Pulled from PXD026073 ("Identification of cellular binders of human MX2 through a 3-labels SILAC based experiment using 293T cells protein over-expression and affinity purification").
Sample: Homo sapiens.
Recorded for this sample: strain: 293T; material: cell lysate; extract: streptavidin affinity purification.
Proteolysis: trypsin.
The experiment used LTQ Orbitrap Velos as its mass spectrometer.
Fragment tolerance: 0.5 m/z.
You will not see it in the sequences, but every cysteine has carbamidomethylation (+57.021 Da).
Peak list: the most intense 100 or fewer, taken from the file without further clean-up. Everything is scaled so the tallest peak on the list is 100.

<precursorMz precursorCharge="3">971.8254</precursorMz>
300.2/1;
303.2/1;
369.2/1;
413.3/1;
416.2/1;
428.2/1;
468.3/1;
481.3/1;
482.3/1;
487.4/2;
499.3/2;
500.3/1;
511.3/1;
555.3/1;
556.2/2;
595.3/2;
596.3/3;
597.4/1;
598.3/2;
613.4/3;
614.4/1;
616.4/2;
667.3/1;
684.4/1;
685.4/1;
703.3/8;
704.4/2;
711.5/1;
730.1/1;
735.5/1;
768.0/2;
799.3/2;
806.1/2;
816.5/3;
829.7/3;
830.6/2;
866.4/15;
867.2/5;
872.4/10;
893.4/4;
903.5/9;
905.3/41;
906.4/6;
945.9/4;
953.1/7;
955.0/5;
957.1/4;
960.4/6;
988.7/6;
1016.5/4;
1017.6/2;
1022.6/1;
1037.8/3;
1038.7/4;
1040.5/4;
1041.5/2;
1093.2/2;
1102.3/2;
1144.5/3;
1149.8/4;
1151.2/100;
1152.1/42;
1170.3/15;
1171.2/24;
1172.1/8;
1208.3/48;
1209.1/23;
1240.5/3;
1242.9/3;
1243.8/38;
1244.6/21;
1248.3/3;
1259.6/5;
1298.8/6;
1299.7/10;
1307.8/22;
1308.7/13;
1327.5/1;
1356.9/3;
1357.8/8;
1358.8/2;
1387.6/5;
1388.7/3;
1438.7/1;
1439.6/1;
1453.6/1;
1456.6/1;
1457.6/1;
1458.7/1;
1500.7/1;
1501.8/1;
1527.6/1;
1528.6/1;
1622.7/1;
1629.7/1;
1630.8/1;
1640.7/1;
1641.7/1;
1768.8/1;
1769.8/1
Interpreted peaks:
598.3,y5
953.1,y16^2+
988.7,y17^2+ +A
1151.2,y20^2+ +PEV
768.0,y20^3+
1208.3,y21^2+ +N
1243.8,y22^2+ +A
1307.8,y23^2+ +Q
872.4,y23^3+
905.3,y24^3+ +V
499.3,b5
613.4,b6 +N
1102.3,b20^2+
1298.8,y23-H2O^2+
596.3,b6-NH3
500.3,b5 isotope
597.4,b6-NH3 isotope
614.4,b6 isotope
Leading candidate: SLVQANPEVAMDSIIHMTQHISPTQR[Label:13C(6)15N(4)]
Reliability: 0.90
Also possible: none close
Modifications: a heavy SILAC label on R26 | Formula: C117[13C]6H203N33[15N]4O40S2 | Calculated monoisotopic mass: 2912.4512 Da | Share of listed intensity explained: 47% | Backbone bonds with an ion: 9 of 25 | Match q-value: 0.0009 | From protein: Acetyl-CoA carboxylase 1 (ACACA, Q13085) | Neutral mass: 2912.454 Da